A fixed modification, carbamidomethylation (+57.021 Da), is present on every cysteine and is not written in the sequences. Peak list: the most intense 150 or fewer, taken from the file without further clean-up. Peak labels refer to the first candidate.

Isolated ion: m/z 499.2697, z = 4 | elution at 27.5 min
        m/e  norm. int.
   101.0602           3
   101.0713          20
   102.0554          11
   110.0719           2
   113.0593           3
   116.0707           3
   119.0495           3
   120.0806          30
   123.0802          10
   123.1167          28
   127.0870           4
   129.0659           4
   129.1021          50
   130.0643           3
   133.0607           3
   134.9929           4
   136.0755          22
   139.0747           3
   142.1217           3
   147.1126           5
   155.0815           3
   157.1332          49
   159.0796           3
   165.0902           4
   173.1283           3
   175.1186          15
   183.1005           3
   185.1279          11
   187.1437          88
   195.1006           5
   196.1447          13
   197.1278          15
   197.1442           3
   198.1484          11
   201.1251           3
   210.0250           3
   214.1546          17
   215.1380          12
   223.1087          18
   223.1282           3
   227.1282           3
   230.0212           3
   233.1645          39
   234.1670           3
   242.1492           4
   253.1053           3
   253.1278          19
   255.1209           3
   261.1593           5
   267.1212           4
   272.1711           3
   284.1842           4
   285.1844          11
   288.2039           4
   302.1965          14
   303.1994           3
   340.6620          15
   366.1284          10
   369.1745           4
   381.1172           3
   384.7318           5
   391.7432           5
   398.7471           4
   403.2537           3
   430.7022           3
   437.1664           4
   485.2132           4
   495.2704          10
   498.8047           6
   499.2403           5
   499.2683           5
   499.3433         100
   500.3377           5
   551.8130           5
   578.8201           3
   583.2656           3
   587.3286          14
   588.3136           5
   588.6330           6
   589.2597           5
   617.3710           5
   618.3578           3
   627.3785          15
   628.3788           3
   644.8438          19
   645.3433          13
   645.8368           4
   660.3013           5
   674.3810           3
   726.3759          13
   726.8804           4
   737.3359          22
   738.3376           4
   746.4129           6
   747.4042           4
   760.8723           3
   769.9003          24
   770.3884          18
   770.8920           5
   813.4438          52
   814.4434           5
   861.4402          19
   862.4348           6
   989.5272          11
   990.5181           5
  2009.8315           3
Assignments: 101.07 imm(Q), 102.06 imm(E), 136.08 imm(Y), 175.12 y1, 187.14 a2, 197.13 b2-H2O, 215.14 b2, 288.20 y2, 366.13 int(SYD), 437.17 int(SYDA), 495.27 y8²⁺, 499.27 p⁴⁺, 551.81 y9²⁺, 578.82 y10-NH3²⁺, 587.33 y10²⁺, 617.37 y5, 644.84 y11²⁺, 645.34 y11²⁺ M+1, 726.38 y12²⁺, 726.88 y12²⁺ M+1, 746.41 y6, 861.44 y7, 989.53 y8
Interpretation: TLQISYDALKDENSKLR
Reliability: 0.99
Theoretical neutral mass: 1993.0480 Da
Matched intensity: 29%
From protein: Endosome-associated-trafficking regulator 1 (ENTR1, Q96C92)
Protein positions: 266-282
Observed mass: 1993.050 Da

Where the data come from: Organism: Homo sapiens. Sample details: material: ejaculated spermatozoa. For digestion, trypsin was used. Ions fragmented via HCD.